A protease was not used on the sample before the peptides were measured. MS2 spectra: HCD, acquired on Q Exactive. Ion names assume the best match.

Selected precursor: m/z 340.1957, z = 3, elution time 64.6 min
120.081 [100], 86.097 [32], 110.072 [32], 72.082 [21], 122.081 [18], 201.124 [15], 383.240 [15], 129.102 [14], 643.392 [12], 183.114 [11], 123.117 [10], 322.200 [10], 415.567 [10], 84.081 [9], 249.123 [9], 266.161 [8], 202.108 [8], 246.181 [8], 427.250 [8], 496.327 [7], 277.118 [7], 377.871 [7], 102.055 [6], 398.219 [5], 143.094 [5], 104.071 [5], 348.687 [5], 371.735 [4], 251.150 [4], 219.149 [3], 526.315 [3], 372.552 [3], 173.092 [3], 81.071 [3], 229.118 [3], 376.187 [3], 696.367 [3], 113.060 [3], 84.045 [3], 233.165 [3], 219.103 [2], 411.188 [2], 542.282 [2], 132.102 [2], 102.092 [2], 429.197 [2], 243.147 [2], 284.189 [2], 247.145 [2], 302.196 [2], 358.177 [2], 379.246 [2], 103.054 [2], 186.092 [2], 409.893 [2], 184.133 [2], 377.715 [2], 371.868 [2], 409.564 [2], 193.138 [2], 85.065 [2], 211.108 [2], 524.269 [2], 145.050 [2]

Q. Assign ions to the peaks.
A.
246.181  y2 +KV
383.240  y3 +H
496.327  y4 +I
643.392  y5 +F
322.200  y5 2+
371.735  y6 2+ +V
277.118  b2 +FE
376.187  b3 +V
427.250  y7-H2O 2+
358.177  b3-H2O
249.123  a2
201.124  internal-EV-CO
211.108  internal-EV-H2O
219.149  internal-VF-CO
229.118  internal-EV
247.145  internal-VF
251.150  internal-IH
266.161  internal-HK
379.246  internal-IHK
398.219  internal-FIH
526.315  internal-FIHK
72.082  immonium V
84.045  immonium E-H2O
84.081  immonium K-NH3
86.097  immonium L/I
102.055  immonium E
110.072  immonium H
120.081  immonium F

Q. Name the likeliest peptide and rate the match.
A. FEVFIHKV (near certain, 99%)